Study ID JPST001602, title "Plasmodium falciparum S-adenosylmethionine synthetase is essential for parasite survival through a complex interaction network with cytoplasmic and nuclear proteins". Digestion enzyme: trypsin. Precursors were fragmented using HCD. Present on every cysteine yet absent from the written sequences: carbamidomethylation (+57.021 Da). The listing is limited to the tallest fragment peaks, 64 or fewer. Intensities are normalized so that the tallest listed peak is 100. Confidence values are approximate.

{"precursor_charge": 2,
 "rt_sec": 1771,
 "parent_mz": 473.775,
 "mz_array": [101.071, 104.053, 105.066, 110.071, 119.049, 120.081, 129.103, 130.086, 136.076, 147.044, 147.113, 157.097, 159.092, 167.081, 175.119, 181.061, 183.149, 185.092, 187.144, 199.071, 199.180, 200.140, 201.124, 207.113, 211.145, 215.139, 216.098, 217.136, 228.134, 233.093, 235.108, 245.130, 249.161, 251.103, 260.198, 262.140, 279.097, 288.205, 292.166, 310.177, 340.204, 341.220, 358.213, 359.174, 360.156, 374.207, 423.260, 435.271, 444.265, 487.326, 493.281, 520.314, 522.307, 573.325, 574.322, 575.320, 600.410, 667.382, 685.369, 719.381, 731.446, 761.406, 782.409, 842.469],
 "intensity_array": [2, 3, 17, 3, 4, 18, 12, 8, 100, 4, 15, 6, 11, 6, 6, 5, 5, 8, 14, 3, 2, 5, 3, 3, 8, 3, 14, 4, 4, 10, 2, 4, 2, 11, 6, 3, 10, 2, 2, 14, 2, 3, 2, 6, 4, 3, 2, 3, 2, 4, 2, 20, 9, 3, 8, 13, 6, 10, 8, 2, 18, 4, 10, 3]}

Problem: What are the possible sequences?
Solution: SQMINLLK (almost certain)

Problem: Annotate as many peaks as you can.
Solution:
y6: 731.446
y1: 147.113
b2: 216.098
y1-H2O: 129.103
y1-NH3: 130.086
y5: 600.410
y2: 260.198
y4: 487.326
imm. M: 104.053
b2-NH3: 199.071
imm. Q: 101.071
Looks chimeric with: YDFPLYK [z=2] - b2 279.097, y2 310.177, y3 423.260, y4 520.314, y5 667.382, y6 782.409